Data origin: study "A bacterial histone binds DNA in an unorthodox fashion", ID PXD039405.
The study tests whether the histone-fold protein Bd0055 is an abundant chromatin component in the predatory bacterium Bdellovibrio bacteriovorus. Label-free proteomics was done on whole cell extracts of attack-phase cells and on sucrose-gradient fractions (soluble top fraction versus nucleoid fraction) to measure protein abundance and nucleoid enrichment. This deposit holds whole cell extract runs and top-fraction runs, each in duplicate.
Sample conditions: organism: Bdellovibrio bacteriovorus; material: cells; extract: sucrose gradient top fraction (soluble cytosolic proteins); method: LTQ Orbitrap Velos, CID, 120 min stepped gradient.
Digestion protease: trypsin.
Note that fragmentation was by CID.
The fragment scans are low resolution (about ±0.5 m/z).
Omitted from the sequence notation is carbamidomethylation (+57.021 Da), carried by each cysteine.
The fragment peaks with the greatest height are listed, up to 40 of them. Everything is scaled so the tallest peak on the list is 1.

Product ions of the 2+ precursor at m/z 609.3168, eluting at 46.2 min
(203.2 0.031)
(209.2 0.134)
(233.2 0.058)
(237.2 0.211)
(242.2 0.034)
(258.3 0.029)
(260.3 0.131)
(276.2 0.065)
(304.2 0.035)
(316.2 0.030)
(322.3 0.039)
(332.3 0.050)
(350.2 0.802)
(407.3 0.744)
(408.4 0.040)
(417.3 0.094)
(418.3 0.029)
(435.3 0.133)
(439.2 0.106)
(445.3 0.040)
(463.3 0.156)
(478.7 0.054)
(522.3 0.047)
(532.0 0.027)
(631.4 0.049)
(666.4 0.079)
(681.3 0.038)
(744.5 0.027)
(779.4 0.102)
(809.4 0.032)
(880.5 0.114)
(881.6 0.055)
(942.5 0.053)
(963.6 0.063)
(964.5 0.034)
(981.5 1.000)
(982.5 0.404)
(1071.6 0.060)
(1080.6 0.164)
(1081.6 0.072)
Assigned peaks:
- y2, 276.2
- y3, 439.2
- y5, 681.3
- y6, 809.4
- y7, 880.5
- y8, 981.5
- y9, 1080.6
- b2, 237.2
- b6, 666.4
- b7, 779.4
- b8, 942.5
- b9, 1071.6
- y2-H2O, 258.3
- y8-H2O, 963.6
- b5-H2O 2+, 260.3
- a2, 209.2
- y7 13C, 881.6
- y8 13C, 982.5
- y9 13C, 1081.6
Proposed sequence: HVTAQELYEK - confident, 99%
Modified residues: none; Calculated monoisotopic mass: 1216.6088 Da; Error: +8.4 ppm; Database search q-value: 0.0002